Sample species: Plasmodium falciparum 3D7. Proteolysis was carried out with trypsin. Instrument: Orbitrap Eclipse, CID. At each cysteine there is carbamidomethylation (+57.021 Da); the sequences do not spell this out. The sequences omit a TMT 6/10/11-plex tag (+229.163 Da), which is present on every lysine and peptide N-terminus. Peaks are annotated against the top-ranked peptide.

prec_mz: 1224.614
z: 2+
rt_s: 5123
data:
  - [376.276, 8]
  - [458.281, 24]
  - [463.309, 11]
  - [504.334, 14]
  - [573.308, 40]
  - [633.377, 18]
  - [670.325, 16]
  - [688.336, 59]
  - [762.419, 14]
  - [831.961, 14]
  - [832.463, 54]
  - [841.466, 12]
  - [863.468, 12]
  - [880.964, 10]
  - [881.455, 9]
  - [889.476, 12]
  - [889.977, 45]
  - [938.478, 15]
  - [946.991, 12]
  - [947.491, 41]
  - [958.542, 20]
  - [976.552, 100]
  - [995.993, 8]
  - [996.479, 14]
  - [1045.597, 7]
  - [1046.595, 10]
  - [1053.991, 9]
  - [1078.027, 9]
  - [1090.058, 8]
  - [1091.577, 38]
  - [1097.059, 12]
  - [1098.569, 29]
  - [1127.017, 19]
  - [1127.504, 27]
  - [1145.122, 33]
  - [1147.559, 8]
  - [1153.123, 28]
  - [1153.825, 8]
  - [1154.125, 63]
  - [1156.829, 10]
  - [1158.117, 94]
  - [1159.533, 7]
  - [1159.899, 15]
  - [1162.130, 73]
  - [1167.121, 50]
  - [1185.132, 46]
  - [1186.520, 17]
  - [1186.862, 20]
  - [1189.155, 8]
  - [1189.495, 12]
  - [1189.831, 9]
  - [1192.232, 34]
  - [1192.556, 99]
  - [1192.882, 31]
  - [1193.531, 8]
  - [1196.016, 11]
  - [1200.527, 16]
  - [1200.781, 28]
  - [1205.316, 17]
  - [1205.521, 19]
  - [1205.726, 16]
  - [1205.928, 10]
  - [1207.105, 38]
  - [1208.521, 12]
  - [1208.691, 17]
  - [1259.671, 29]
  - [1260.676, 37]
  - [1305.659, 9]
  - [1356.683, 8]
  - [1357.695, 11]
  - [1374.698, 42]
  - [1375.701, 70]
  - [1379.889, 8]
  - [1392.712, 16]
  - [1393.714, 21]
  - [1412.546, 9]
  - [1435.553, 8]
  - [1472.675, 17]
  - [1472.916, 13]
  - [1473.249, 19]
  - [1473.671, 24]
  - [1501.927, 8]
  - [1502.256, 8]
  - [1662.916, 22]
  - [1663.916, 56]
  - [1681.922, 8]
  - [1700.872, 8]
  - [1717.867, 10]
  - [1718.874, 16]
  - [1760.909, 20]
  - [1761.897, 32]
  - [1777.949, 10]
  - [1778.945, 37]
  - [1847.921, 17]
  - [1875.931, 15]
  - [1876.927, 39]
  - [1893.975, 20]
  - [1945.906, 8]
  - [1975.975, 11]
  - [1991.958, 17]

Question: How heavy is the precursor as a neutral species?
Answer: M = (m/z − 1.00728) × 2 = 2447.213 Da.

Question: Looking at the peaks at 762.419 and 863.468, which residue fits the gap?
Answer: The interval measures 101.049 and matches threonine (T), residue mass 101.048.

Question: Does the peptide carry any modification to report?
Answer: Yes, report phosphorylation on T7.

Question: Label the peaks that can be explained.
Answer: 376.276 is y1 | 458.281 is b2 | 504.334 is y2 | 573.308 is b3 | 633.377 is y3 | 670.325 is b4-H2O | 688.336 is b4 | 762.419 is y4 | 831.961 is y10-H3PO4 2+ | 863.468 is y5 | 889.476 is y11-H3PO4 2+ | 946.991 is y12-H3PO4 2+ | 958.542 is y6-H2O | 976.552 is y6 | 1045.597 is b5 | 1091.577 is y7 | 1259.671 is b7-H3PO4 | 1260.676 is b7-H3PO4 isotope | 1305.659 is y9-H3PO4 | 1374.698 is b8-H3PO4 | 1472.675 is b8 | 1473.671 is b8 isotope | 1662.916 is y10-H3PO4 | 1717.867 is b11-H3PO4 | 1718.874 is b11-H3PO4 isotope | 1777.949 is y11-H3PO4 | 1875.931 is y11

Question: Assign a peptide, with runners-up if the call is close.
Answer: IDDDKMT(ph)DLTEEQK, probability 0.99